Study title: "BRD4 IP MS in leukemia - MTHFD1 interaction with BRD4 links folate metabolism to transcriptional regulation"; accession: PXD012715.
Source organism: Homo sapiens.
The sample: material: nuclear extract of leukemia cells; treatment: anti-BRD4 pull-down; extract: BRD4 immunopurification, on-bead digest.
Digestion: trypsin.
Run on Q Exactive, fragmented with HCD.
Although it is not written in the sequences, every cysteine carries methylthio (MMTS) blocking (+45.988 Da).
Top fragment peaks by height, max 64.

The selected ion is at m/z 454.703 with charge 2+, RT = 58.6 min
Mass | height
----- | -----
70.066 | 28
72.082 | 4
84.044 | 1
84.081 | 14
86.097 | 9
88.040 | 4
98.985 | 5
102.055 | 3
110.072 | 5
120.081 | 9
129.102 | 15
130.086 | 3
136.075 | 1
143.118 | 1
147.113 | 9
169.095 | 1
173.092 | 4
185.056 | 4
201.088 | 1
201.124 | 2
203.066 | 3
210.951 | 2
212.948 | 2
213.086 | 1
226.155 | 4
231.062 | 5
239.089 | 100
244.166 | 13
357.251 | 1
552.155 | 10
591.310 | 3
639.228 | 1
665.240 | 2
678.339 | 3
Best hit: DDSPDLPK, carrying a sodium ion in place of a proton (+21.982 Da) at an undetermined site - 90%
Source protein: Albumin (ALB, P02769); Location: 131-138; Protein's organism: Bos taurus
Matched peaks: 70.066 -> imm P; 84.081 -> imm K-NH3; 86.097 -> imm L/I; 88.040 -> a1; 129.102 -> y1-H2O; 130.086 -> y1-NH3; 147.113 -> y1; 203.066 -> a2; 226.155 -> y2-H2O; 231.062 -> b2; 244.166 -> y2; 357.251 -> y3; 552.155 -> b5; 591.310 -> y5; 665.240 -> b6; 678.339 -> y6